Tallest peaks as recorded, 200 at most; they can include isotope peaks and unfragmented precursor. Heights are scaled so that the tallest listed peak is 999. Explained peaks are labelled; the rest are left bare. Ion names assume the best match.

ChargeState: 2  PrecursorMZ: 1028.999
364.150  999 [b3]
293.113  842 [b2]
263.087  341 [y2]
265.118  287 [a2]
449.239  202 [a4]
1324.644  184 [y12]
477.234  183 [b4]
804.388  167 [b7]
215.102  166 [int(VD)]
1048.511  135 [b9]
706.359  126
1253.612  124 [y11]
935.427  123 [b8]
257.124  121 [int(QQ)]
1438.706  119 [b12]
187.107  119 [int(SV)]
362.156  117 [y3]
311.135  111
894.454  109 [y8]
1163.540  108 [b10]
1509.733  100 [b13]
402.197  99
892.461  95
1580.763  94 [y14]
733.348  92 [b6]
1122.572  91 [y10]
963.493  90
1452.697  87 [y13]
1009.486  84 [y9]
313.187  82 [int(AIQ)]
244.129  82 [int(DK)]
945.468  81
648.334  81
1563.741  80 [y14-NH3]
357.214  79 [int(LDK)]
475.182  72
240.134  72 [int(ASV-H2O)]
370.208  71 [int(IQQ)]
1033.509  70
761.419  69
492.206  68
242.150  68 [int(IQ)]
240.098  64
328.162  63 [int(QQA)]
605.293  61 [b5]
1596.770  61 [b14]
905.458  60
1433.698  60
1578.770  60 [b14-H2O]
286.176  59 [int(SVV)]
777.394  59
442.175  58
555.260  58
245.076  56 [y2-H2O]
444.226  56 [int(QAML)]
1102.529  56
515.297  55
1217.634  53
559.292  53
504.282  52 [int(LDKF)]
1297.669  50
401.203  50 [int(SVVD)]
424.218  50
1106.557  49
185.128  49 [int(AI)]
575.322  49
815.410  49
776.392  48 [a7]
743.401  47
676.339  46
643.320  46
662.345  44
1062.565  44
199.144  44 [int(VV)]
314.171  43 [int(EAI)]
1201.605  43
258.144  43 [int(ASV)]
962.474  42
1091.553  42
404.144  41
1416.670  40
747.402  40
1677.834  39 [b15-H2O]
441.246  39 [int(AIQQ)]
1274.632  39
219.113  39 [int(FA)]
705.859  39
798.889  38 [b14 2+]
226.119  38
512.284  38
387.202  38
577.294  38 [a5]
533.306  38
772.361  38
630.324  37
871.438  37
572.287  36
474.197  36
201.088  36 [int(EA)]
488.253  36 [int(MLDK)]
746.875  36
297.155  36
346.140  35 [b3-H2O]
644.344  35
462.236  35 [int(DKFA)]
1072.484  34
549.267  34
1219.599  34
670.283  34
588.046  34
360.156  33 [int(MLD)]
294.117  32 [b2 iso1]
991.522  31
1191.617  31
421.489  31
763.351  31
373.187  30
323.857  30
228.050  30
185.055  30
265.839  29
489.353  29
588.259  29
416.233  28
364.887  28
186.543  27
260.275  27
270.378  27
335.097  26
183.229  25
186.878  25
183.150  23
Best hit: YEAIQQAMLDKFASVVDE, 99%
PTMs: none | Elemental formula: C91H141N21O31S | Theoretical neutral mass: 2055.9823 Da | Intensity explained: 65% | Protein match: V-type proton ATPase catalytic subunit A (CTHT_0027860, G0S792) | Location: 792-809 | Measured neutral mass: 2055.983 Da | Order not shown by the fragments: Y1-E2, K11-F12, D17-E18

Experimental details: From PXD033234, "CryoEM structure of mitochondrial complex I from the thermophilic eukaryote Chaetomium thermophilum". Species: Thermochaetoides thermophila. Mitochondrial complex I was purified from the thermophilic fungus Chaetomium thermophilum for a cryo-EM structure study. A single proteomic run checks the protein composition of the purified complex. Purified complex I reduced with TCEP, alkylated with IAA, digested on S-Trap, C18 desalted; nanoLC on 50 cm C18 column, 45 min gradient, Orbitrap Fusion Lumos data-dependent HCD. The sample: material: purified mitochondrial complex I. Digestion protease: trypsin. Which instrument and fragmentation? Orbitrap Fusion Lumos and HCD.